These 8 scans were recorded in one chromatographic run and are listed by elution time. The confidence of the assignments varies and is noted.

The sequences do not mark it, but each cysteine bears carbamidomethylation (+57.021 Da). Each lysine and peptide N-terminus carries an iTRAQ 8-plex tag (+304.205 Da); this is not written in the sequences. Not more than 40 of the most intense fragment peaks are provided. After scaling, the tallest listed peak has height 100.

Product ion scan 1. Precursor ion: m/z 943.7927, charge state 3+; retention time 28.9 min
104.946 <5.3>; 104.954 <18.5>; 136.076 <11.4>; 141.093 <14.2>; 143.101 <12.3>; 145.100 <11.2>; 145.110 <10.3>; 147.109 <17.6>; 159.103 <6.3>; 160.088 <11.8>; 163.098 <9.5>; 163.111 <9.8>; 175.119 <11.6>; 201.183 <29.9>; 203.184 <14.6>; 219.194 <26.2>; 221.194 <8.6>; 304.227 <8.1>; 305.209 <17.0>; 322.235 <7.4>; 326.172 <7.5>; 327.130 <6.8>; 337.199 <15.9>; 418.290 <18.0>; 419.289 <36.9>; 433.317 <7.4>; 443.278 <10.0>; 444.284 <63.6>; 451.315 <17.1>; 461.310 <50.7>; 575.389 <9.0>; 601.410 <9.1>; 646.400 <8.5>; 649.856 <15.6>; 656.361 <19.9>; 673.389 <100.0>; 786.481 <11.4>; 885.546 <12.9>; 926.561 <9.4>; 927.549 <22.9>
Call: RPDIVSPGGNAYGEEM[+15.9949]TATCLRD [outside chance, 35%]
Fragment assignments:
104.946 <5.3> = unknown; 104.954 <18.5> = unknown; 136.076 <11.4> = immonium Y; 141.093 <14.2> = unknown; 143.101 <12.3> = unknown; 145.100 <11.2> = unknown; 145.110 <10.3> = unknown; 147.109 <17.6> = unknown; 159.103 <6.3> = unknown; 160.088 <11.8> = unknown; 163.098 <9.5> = unknown; 163.111 <9.8> = unknown; 175.119 <11.6> = unknown; 201.183 <29.9> = unknown; 203.184 <14.6> = unknown; 219.194 <26.2> = unknown; 221.194 <8.6> = unknown; 304.227 <8.1> = unknown; 305.209 <17.0> = unknown; 322.235 <7.4> = unknown; 326.172 <7.5> = PDI internal; 327.130 <6.8> = unknown; 337.199 <15.9> = b(3)^2; 418.290 <18.0> = unknown; 419.289 <36.9> = unknown; 433.317 <7.4> = a(1); 443.278 <10.0> = b(5)^2; 444.284 <63.6> = unknown; 451.315 <17.1> = unknown; 461.310 <50.7> = b(1); 575.389 <9.0> = unknown; 601.410 <9.1> = unknown; 646.400 <8.5> = unknown; 649.856 <15.6> = unknown; 656.361 <19.9> = b(3)-NH3; 673.389 <100.0> = b(3); 786.481 <11.4> = b(4); 885.546 <12.9> = b(5); 926.561 <9.4> = unknown; 927.549 <22.9> = unknown

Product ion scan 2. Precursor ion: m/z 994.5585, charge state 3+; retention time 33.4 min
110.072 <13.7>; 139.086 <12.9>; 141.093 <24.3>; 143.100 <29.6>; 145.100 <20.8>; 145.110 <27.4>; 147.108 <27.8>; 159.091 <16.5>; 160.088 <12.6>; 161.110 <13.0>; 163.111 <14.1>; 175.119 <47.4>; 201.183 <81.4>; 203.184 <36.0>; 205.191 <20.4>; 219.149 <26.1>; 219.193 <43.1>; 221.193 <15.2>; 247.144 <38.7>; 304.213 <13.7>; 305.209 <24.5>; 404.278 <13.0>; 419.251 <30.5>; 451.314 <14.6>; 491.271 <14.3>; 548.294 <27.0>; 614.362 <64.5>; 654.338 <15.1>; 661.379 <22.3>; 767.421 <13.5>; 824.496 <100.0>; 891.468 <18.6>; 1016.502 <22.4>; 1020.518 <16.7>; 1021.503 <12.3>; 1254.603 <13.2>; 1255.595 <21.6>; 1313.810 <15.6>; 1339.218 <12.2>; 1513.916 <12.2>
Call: NELTEENSFVSLGKPIPGATIR as its M+1 isotope [probable, 90%]
Fragment assignments:
110.072 <13.7> = unknown; 139.086 <12.9> = unknown; 141.093 <24.3> = unknown; 143.100 <29.6> = unknown; 145.100 <20.8> = unknown; 145.110 <27.4> = unknown; 147.108 <27.8> = unknown; 159.091 <16.5> = unknown; 160.088 <12.6> = unknown; 161.110 <13.0> = unknown; 163.111 <14.1> = unknown; 175.119 <47.4> = y(1); 201.183 <81.4> = unknown; 203.184 <36.0> = unknown; 205.191 <20.4> = unknown; 219.149 <26.1> = unknown; 219.193 <43.1> = unknown; 221.193 <15.2> = unknown; 247.144 <38.7> = unknown; 304.213 <13.7> = unknown; 305.209 <24.5> = whole tag; 404.278 <13.0> = unknown; 419.251 <30.5> = b(1); 451.314 <14.6> = unknown; 491.271 <14.3> = unknown; 548.294 <27.0> = b(2); 614.362 <64.5> = y(6); 654.338 <15.1> = unknown; 661.379 <22.3> = b(3); 767.421 <13.5> = unknown; 824.496 <100.0> = y(8); 891.468 <18.6> = b(5); 1016.502 <22.4> = unknown; 1020.518 <16.7> = b(6); 1021.503 <12.3> = unknown; 1254.603 <13.2> = unknown; 1255.595 <21.6> = unknown; 1313.810 <15.6> = y(10); 1339.218 <12.2> = unknown; 1513.916 <12.2> = y(12)

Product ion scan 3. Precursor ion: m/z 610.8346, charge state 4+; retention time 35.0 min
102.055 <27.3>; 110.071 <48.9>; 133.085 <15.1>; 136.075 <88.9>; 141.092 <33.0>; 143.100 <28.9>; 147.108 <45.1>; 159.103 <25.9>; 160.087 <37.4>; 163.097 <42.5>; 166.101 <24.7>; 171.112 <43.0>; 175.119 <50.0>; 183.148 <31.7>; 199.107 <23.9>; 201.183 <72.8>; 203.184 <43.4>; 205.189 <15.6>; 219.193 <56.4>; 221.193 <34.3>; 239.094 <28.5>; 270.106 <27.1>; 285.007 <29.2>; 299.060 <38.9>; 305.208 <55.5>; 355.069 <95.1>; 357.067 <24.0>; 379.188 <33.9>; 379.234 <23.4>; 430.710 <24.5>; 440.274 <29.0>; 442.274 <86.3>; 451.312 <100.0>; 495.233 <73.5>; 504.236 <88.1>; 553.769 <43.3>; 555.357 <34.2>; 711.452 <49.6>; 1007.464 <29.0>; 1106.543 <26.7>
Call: HGEYSEVLVPTPN[+0.9840]GVIPIGR as its M+1 isotope [favoured, 65%]
Fragment assignments:
102.055 <27.3> = immonium E; 110.071 <48.9> = immonium H; 133.085 <15.1> = unknown; 136.075 <88.9> = immonium Y; 141.092 <33.0> = unknown; 143.100 <28.9> = unknown; 147.108 <45.1> = unknown; 159.103 <25.9> = unknown; 160.087 <37.4> = unknown; 163.097 <42.5> = unknown; 166.101 <24.7> = unknown; 171.112 <43.0> = unknown; 175.119 <50.0> = y(1); 183.148 <31.7> = unknown; 199.107 <23.9> = unknown; 201.183 <72.8> = unknown; 203.184 <43.4> = unknown; 205.189 <15.6> = unknown; 219.193 <56.4> = unknown; 221.193 <34.3> = unknown; 239.094 <28.5> = unknown; 270.106 <27.1> = PN[+0.9840]G internal; 285.007 <29.2> = unknown; 299.060 <38.9> = unknown; 305.208 <55.5> = unknown; 355.069 <95.1> = unknown; 357.067 <24.0> = unknown; 379.188 <33.9> = unknown; 379.234 <23.4> = unknown; 430.710 <24.5> = b(5)-H2O^2; 440.274 <29.0> = unknown; 442.274 <86.3> = b(1); 451.312 <100.0> = unknown; 495.233 <73.5> = b(6)-H2O^2; 504.236 <88.1> = b(6)^2; 553.769 <43.3> = b(7)^2; 555.357 <34.2> = y(5); 711.452 <49.6> = y(7); 1007.464 <29.0> = b(6); 1106.543 <26.7> = b(7)

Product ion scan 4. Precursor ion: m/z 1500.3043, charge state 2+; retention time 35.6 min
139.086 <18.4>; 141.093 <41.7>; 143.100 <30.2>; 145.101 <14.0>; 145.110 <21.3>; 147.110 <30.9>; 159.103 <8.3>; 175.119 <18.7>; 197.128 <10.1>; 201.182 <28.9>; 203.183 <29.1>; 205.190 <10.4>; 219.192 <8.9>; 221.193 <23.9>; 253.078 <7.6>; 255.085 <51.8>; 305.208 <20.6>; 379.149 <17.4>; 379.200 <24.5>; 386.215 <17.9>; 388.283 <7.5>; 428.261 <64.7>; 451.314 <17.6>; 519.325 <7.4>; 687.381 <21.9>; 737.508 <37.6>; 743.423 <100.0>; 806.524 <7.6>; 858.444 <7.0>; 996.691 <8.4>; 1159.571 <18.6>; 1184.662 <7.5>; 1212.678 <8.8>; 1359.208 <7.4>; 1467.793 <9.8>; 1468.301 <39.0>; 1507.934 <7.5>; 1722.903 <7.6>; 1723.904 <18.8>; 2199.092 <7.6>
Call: KSVCEPM[+15.9949]QTGITAIDAMIPVGR as its M+1 isotope [probable, 90%]
Fragment assignments:
139.086 <18.4> = unknown; 141.093 <41.7> = unknown; 143.100 <30.2> = unknown; 145.101 <14.0> = unknown; 145.110 <21.3> = unknown; 147.110 <30.9> = unknown; 159.103 <8.3> = unknown; 175.119 <18.7> = y(1); 197.128 <10.1> = unknown; 201.182 <28.9> = unknown; 203.183 <29.1> = unknown; 205.190 <10.4> = unknown; 219.192 <8.9> = unknown; 221.193 <23.9> = unknown; 253.078 <7.6> = unknown; 255.085 <51.8> = unknown; 305.208 <20.6> = unknown; 379.149 <17.4> = unknown; 379.200 <24.5> = unknown; 386.215 <17.9> = unknown; 388.283 <7.5> = unknown; 428.261 <64.7> = y(4); 451.314 <17.6> = unknown; 519.325 <7.4> = unknown; 687.381 <21.9> = unknown; 737.508 <37.6> = b(1); 743.423 <100.0> = y(7); 806.524 <7.6> = b(2)-H2O; 858.444 <7.0> = y(8); 996.691 <8.4> = unknown; 1159.571 <18.6> = unknown; 1184.662 <7.5> = unknown; 1212.678 <8.8> = b(5); 1359.208 <7.4> = unknown; 1467.793 <9.8> = precursor-CH4SO^2; 1468.301 <39.0> = precursor-CH4SO^2+i; 1507.934 <7.5> = unknown; 1722.903 <7.6> = y(17)-CH4SO; 1723.904 <18.8> = y(17)-CH4SO+i; 2199.092 <7.6> = unknown

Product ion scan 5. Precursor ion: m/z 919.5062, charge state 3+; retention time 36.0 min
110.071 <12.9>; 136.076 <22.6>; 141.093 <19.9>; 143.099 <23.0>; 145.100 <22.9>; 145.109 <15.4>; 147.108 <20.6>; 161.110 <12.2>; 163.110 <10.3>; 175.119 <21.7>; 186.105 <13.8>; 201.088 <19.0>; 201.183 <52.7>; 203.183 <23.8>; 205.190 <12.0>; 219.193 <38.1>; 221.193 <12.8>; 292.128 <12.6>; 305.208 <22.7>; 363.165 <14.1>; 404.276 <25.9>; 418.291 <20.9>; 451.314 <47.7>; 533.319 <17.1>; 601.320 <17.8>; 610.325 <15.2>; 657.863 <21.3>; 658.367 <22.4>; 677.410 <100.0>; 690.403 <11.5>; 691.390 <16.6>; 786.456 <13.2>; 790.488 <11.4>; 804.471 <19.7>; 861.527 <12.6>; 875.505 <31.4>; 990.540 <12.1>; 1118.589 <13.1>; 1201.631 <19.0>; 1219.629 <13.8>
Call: VEASIAN[+0.9840]GATIAEAYQAIPEK as its M+1 isotope [probable, 90%]
Fragment assignments:
110.071 <12.9> = unknown; 136.076 <22.6> = immonium Y; 141.093 <19.9> = unknown; 143.099 <23.0> = unknown; 145.100 <22.9> = unknown; 145.109 <15.4> = unknown; 147.108 <20.6> = unknown; 161.110 <12.2> = unknown; 163.110 <10.3> = unknown; 175.119 <21.7> = unknown; 186.105 <13.8> = unknown; 201.088 <19.0> = unknown; 201.183 <52.7> = unknown; 203.183 <23.8> = unknown; 205.190 <12.0> = unknown; 219.193 <38.1> = unknown; 221.193 <12.8> = unknown; 292.128 <12.6> = YQ internal; 305.208 <22.7> = whole tag; 363.165 <14.1> = AYQ internal; 404.276 <25.9> = b(1); 418.291 <20.9> = unknown; 451.314 <47.7> = y(1); 533.319 <17.1> = b(2); 601.320 <17.8> = unknown; 610.325 <15.2> = unknown; 657.863 <21.3> = unknown; 658.367 <22.4> = unknown; 677.410 <100.0> = y(3); 690.403 <11.5> = unknown; 691.390 <16.6> = b(4); 786.456 <13.2> = b(5)-H2O; 790.488 <11.4> = y(4); 804.471 <19.7> = b(5); 861.527 <12.6> = y(5); 875.505 <31.4> = b(6); 990.540 <12.1> = b(7); 1118.589 <13.1> = b(9); 1201.631 <19.0> = b(10)-H2O; 1219.629 <13.8> = b(10)

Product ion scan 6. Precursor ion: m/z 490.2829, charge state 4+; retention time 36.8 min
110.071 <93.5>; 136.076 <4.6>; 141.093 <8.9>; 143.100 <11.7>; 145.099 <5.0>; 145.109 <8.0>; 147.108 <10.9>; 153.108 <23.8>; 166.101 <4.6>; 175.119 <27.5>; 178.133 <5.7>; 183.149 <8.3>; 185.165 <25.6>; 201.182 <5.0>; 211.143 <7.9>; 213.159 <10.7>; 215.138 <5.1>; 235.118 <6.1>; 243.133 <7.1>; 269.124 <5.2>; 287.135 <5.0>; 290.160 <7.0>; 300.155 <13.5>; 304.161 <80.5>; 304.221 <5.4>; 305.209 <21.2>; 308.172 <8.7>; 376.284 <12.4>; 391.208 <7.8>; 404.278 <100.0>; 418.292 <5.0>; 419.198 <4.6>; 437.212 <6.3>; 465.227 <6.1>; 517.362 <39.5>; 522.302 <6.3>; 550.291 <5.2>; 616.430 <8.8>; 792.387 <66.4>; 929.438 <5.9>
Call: VIVIEGLHPLYDER as its M+1 isotope [secure, 99%]
Fragment assignments:
110.071 <93.5> = immonium H; 136.076 <4.6> = immonium Y; 141.093 <8.9> = unknown; 143.100 <11.7> = unknown; 145.099 <5.0> = unknown; 145.109 <8.0> = unknown; 147.108 <10.9> = unknown; 153.108 <23.8> = unknown; 166.101 <4.6> = unknown; 175.119 <27.5> = y(1); 178.133 <5.7> = unknown; 183.149 <8.3> = PL-CO internal; 185.165 <25.6> = IV-CO internal; 201.182 <5.0> = unknown; 211.143 <7.9> = PL internal; 213.159 <10.7> = IV internal; 215.138 <5.1> = IE-CO internal; 235.118 <6.1> = HP internal; 243.133 <7.1> = IE internal; 269.124 <5.2> = unknown; 287.135 <5.0> = y(2)-NH3; 290.160 <7.0> = unknown; 300.155 <13.5> = IEG internal; 304.161 <80.5> = y(2); 304.221 <5.4> = unknown; 305.209 <21.2> = whole tag; 308.172 <8.7> = GLH internal; 376.284 <12.4> = a(1); 391.208 <7.8> = unknown; 404.278 <100.0> = b(1); 418.292 <5.0> = unknown; 419.198 <4.6> = unknown; 437.212 <6.3> = EGLH internal; 465.227 <6.1> = y(7)^2; 517.362 <39.5> = b(2); 522.302 <6.3> = unknown; 550.291 <5.2> = unknown; 616.430 <8.8> = b(3); 792.387 <66.4> = y(6); 929.438 <5.9> = y(7)

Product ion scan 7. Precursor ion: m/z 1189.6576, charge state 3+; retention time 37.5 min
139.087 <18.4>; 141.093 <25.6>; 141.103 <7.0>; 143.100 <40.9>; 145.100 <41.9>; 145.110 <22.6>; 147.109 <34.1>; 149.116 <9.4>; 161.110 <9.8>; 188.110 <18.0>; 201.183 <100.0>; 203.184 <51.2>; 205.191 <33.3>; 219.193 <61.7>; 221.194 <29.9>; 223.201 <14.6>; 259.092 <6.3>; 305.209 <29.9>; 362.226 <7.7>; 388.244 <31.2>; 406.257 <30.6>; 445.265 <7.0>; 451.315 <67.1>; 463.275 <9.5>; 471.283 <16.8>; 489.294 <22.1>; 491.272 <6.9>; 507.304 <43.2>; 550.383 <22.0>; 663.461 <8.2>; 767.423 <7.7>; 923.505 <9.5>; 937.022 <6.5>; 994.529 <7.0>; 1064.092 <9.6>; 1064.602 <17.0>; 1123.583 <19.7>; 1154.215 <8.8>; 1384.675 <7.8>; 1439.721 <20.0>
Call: TTPFTAAEIASEGIKPEEYEEIVK as its M+2 isotope [probable, 90%]
Fragment assignments:
139.087 <18.4> = unknown; 141.093 <25.6> = unknown; 141.103 <7.0> = unknown; 143.100 <40.9> = unknown; 145.100 <41.9> = unknown; 145.110 <22.6> = unknown; 147.109 <34.1> = unknown; 149.116 <9.4> = unknown; 161.110 <9.8> = unknown; 188.110 <18.0> = unknown; 201.183 <100.0> = unknown; 203.184 <51.2> = unknown; 205.191 <33.3> = unknown; 219.193 <61.7> = unknown; 221.194 <29.9> = unknown; 223.201 <14.6> = unknown; 259.092 <6.3> = unknown; 305.209 <29.9> = whole tag; 362.226 <7.7> = unknown; 388.244 <31.2> = y(4)-NH3^2; 406.257 <30.6> = b(1); 445.265 <7.0> = unknown; 451.315 <67.1> = y(1); 463.275 <9.5> = unknown; 471.283 <16.8> = unknown; 489.294 <22.1> = b(2)-H2O; 491.272 <6.9> = unknown; 507.304 <43.2> = b(2); 550.383 <22.0> = y(2); 663.461 <8.2> = y(3); 767.423 <7.7> = unknown; 923.505 <9.5> = b(6); 937.022 <6.5> = unknown; 994.529 <7.0> = unknown; 1064.092 <9.6> = unknown; 1064.602 <17.0> = unknown; 1123.583 <19.7> = b(8); 1154.215 <8.8> = unknown; 1384.675 <7.8> = unknown; 1439.721 <20.0> = unknown

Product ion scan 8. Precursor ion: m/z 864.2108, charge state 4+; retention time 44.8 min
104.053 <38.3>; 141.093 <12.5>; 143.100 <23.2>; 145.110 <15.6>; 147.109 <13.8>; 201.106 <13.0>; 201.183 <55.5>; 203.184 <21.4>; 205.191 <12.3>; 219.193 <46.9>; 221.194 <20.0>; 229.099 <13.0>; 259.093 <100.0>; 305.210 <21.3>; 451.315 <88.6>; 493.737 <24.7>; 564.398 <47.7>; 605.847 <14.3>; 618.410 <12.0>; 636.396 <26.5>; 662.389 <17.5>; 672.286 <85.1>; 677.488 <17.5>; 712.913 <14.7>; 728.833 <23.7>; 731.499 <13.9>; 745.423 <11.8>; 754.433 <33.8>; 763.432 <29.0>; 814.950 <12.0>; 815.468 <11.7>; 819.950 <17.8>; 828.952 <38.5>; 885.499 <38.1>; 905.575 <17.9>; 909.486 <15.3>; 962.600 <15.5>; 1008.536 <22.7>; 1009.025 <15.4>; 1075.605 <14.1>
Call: GEKETGITTMLMDAGMDTGPMLLK as its M+1 isotope [secure, 99%]
Fragment assignments:
104.053 <38.3> = immonium M; 141.093 <12.5> = unknown; 143.100 <23.2> = unknown; 145.110 <15.6> = unknown; 147.109 <13.8> = unknown; 201.106 <13.0> = PM-CO internal; 201.183 <55.5> = unknown; 203.184 <21.4> = unknown; 205.191 <12.3> = unknown; 219.193 <46.9> = unknown; 221.194 <20.0> = unknown; 229.099 <13.0> = PM internal; 259.093 <100.0> = unknown; 305.210 <21.3> = whole tag; 451.315 <88.6> = y(1); 493.737 <24.7> = unknown; 564.398 <47.7> = y(2); 605.847 <14.3> = b(6)^2; 618.410 <12.0> = unknown; 636.396 <26.5> = unknown; 662.389 <17.5> = b(7)^2; 672.286 <85.1> = unknown; 677.488 <17.5> = y(3); 712.913 <14.7> = b(8)^2; 728.833 <23.7> = unknown; 731.499 <13.9> = unknown; 745.423 <11.8> = unknown; 754.433 <33.8> = b(9)-H2O^2; 763.432 <29.0> = b(9)^2; 814.950 <12.0> = unknown; 815.468 <11.7> = unknown; 819.950 <17.8> = b(10)-H2O^2; 828.952 <38.5> = b(10)^2; 885.499 <38.1> = b(11)^2; 905.575 <17.9> = y(5); 909.486 <15.3> = unknown; 962.600 <15.5> = y(6); 1008.536 <22.7> = b(13)^2; 1009.025 <15.4> = unknown; 1075.605 <14.1> = unknown

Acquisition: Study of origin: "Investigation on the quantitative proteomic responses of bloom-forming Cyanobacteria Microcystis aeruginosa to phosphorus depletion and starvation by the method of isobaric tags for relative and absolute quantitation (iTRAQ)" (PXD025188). The sample was prepared from Microcystis aeruginosa. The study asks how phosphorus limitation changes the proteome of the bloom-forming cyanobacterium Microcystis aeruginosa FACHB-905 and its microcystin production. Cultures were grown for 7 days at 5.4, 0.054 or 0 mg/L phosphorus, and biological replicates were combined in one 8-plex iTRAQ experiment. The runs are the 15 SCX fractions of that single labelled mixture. Experimental condition: strain: FACHB-905; material: cells; medium: BG-11 with varied phosphorus; time: 7 days; mixed conditions: phosphorus 5.4 mg/L (2 replicates), 0.054 mg/L (3 replicates), 0 mg/L (3 replicates); fraction: SCX fraction 10. Protein cleavage by trypsin. Peptides were fragmented with HCD and the spectra were recorded on Q Exactive HF.